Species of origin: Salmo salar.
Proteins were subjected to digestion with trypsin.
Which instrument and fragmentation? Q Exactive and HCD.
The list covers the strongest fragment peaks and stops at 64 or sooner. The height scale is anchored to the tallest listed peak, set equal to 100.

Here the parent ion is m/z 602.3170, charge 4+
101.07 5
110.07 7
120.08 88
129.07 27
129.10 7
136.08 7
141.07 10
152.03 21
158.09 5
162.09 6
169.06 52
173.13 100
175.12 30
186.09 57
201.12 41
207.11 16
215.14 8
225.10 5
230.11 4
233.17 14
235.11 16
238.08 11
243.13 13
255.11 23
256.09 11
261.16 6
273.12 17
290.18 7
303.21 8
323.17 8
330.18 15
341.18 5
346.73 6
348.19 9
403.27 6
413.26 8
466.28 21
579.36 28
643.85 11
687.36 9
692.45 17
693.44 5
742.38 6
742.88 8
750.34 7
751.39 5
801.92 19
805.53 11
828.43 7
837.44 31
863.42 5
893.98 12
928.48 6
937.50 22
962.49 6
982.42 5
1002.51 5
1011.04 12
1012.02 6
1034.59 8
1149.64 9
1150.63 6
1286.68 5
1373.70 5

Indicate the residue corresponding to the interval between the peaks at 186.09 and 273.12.
The observed gap, 87.03, agrees with the residue mass of serine (S), 87.03.

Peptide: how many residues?
21 residues long.

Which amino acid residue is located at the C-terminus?
R = arginine.

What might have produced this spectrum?
GQSLFSLATQSHDNDLLLYKR
Probability correct: 99%

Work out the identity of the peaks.
173.13 (internal SL-CO), 120.08 (immonium F), 186.09 (b2), 169.06 (b2-NH3), 201.12 (internal SL), 837.44 (y14++), 175.12 (y1), 579.36 (y4), 255.11 (b3-H2O), 937.50 (y16++), 466.28 (y3), 801.92 (y13++), 273.12 (b3), 692.45 (y5), 207.11 (internal FS-CO), 235.11 (internal FS), 330.18 (internal SLF-H2O), 233.17 (internal LF-CO), 893.98 (y15++), 1011.04 (y17++), 643.85 (y10++), 256.09 (b3-NH3), 805.53 (y6), 687.36 (y11++), 348.19 (internal SLF), 1149.64 (y9), 1034.59 (y8), 742.88 (y12-NH3++), 303.21 (y2), 828.43 (y14-H2O++), 290.18 (y4++), 110.07 (immonium H), 136.08 (immonium Y), 742.38 (y12-H2O++), 928.48 (y16-H2O++), 962.49 (b18-NH3++), 346.73 (y5++), 261.16 (internal LF), 403.27 (y6++), 101.07 (immonium Q), 751.39 (y12++), 158.09 (a2), 225.10 (internal SH), 1002.51 (y17-NH3++), 1373.70 (y11), 1286.68 (y10), 230.11 (internal TQ)